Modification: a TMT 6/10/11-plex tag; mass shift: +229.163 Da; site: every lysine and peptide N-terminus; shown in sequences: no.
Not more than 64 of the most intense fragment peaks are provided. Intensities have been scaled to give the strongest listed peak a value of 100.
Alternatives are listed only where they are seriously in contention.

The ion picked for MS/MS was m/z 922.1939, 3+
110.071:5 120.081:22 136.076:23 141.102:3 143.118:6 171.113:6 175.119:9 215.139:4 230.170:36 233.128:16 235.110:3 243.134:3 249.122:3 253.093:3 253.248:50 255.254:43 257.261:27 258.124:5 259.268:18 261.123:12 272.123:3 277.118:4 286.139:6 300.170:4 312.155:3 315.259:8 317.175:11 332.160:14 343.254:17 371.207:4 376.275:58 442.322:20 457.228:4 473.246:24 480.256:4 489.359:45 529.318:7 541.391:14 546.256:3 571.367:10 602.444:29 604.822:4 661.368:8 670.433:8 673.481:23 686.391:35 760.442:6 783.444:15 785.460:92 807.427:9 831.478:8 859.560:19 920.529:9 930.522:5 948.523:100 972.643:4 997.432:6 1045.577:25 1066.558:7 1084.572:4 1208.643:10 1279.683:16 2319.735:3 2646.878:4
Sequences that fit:
- LVVEDYPYAVDGLEIWAIIK (99%)
Mods: only the fixed ones | Molecular formula: C127[13C]8H208N24[15N]2O35 | Error: +3.4 ppm | Bond coverage: 15 of 19
Explained peaks: 376.275 -> y1 | 489.359 -> y2 | 602.444 -> y3 | 673.481 -> y4 | 859.560 -> y5 | 972.643 -> y6 | 343.254 -> b1 | 442.322 -> b2 | 541.391 -> b3 | 670.433 -> b4 | 785.460 -> b5 | 948.523 -> b6 | 1045.577 -> b7 | 1208.643 -> b8 | 1279.683 -> b9 | 930.522 -> b6-H2O | 315.259 -> a1 | 920.529 -> a6 | 143.118 -> internal-AV-CO | 171.113 -> internal-AV | 215.139 -> internal-LE-CO | 233.128 -> internal-YP-CO | 235.110 -> internal-YA | 243.134 -> internal-LE | 258.124 -> internal-WA | 261.123 -> internal-YP | 272.123 -> internal-VDG | 286.139 -> internal-AVD | 300.170 -> internal-IW | 332.160 -> internal-PYA | 371.207 -> internal-IWA | 546.256 -> internal-PYAVD | 136.076 -> Y immonium | 230.170 -> intact tag
Probable co-eluting peptide: TTQTVAVEFDTFYNAAWDPSNR (3+, m/z 921.45): 175.119 -> y1 | 473.246 -> y4 | 661.368 -> b4 | 760.442 -> b5 | 831.478 -> b6

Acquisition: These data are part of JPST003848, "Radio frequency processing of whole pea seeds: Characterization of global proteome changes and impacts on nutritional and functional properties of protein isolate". Sample source (organism): Lathyrus oleraceus subsp. oleraceus. Sample conditions: material: seed protein isolate. Cleavage enzyme: trypsin. Spectrometer: Q Exactive.